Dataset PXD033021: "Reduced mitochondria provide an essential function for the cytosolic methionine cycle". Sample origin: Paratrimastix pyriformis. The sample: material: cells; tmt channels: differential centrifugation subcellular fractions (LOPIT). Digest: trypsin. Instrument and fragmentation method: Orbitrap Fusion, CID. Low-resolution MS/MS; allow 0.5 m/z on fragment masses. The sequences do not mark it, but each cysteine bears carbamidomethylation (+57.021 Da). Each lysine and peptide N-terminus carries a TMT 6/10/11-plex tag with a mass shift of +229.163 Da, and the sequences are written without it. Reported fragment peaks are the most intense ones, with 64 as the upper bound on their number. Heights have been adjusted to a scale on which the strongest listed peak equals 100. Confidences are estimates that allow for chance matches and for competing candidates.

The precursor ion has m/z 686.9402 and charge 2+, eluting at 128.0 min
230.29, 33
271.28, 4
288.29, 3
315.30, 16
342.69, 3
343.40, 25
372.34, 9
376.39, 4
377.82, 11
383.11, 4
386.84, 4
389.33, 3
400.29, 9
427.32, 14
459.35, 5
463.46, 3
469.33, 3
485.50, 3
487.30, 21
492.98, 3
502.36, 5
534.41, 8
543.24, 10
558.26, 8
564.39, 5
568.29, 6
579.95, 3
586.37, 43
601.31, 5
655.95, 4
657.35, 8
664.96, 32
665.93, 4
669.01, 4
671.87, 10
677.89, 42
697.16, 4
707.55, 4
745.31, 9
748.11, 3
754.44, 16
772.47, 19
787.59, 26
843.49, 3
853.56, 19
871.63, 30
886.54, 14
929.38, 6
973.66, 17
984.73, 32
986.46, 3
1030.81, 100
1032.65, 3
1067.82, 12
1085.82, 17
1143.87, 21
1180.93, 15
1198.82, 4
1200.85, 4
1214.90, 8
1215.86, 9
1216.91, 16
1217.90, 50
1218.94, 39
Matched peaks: y2-NH3 = 271.28; y2 = 288.29; a1 = 315.30; b1 = 343.40; a2 or y3-NH3 = 372.34; y3 = 389.33; b2 = 400.29; a3 = 459.35; b3-H2O = 469.33; y4-NH3 = 485.50; b3 = 487.30; y4 = 502.36; b4-H2O = 568.29; b4 = 586.37; precursor-H2O^2+ = 677.89; b6-H2O = 754.44; b6 = 772.47; y7 = 787.59; b7-H2O = 853.56; b7 = 871.63; y8 = 886.54; y9 = 973.66; b8 = 984.73; y10 = 1030.81; b9-H2O = 1067.82; b9 = 1085.82; b10-H2O = 1180.93; b10 = 1198.82
Peptide candidates:
1) IGSVVSVITLR | 0.99
PTMs: only the fixed ones
Formula: C59[13C]4H114N15[15N]O17
Theoretical neutral mass: 1371.8652 Da
Error: +0.4 ppm
Share of listed intensity explained: 59%
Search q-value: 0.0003
Source protein: Exosome complex exonuclease RRP4 (PAPYR_5667, A0ABQ8UGW2)
Location: 44-54
Neutral mass: 1371.866 Da
Stretches of unproven order: V5-S6